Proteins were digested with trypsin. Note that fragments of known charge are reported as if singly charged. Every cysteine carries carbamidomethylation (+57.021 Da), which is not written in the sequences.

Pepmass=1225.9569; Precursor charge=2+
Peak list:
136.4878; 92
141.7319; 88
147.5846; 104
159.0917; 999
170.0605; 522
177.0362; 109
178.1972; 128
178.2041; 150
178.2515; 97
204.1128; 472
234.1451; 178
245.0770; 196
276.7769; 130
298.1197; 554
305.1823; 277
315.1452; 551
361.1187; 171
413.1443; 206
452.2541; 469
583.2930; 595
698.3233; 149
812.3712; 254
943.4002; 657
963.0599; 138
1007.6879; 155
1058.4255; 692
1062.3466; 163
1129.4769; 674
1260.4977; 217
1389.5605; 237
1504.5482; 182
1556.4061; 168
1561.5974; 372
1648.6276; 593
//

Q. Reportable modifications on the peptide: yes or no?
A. None to report.

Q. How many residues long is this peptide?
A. Number of residues: 21.

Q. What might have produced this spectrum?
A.
#1 WQDEDESGDEMADMNDMFASK 0.99

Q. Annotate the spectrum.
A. [(159.0917, "W immonium"), (1058.4255, "y9+"), (1129.4769, "y10+"), (943.4002, "y8+"), (583.2930, "y5+"), (1648.6276, "y15+"), (298.1197, "b2-NH3+"), (315.1452, "b2+"), (452.2541, "y4+"), (1561.5974, "y14+"), (305.1823, "y3+"), (812.3712, "y7+"), (1389.5605, "y12+"), (1260.4977, "y11+"), (413.1443, "b3-NH3+"), (245.0770, "internal DE"), (1504.5482, "y13+"), (234.1451, "y2+"), (361.1187, "internal DMN"), (1062.3466, "b9+"), (698.3233, "y6+")]

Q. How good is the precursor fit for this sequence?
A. The m/z calculates to 1225.9565, so the error is +0.3 ppm.